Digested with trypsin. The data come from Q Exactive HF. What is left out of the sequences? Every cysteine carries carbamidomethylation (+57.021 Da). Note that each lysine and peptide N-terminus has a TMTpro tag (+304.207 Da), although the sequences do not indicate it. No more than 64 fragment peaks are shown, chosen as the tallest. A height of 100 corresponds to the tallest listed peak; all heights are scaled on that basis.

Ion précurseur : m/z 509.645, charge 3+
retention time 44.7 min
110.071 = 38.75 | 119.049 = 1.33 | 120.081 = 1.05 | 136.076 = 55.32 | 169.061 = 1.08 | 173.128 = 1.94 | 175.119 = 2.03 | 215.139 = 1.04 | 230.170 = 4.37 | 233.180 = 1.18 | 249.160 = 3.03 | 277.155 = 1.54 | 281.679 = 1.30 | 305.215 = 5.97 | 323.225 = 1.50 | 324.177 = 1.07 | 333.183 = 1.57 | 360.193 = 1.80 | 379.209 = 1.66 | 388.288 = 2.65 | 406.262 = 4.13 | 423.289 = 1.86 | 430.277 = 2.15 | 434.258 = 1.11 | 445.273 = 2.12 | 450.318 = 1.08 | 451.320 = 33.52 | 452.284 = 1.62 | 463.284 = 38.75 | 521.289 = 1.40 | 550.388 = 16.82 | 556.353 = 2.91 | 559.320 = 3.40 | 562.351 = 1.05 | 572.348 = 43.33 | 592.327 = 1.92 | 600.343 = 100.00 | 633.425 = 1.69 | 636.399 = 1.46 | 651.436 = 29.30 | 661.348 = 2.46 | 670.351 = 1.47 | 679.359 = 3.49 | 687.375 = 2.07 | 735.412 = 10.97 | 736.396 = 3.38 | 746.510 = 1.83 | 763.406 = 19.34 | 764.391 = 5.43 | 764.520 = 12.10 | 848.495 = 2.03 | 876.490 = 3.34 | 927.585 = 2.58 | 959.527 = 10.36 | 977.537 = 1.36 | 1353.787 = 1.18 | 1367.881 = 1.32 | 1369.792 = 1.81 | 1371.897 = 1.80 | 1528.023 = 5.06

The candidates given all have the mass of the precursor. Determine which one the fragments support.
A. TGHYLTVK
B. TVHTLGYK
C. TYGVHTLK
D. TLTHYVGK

Candidate A.

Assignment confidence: 0.99
Fragment ions: 451.320: y1; 550.388: y2; 651.436: y3; 764.520: y4; 927.585: y5; 406.262: b1; 463.284: b2; 600.343: b3; 763.406: b4; 876.490: b5; 977.537: b6; 633.425: y3-H2O; 746.510: y4-H2O; 445.273: b2-H2O; 959.527: b6-H2O; 572.348: a3; 735.412: a4; 848.495: a5; 215.139: LT internal; 249.160: YL-CO internal; 277.155: YL internal; 110.071: imm H; 136.076: imm Y; 305.215: whole tag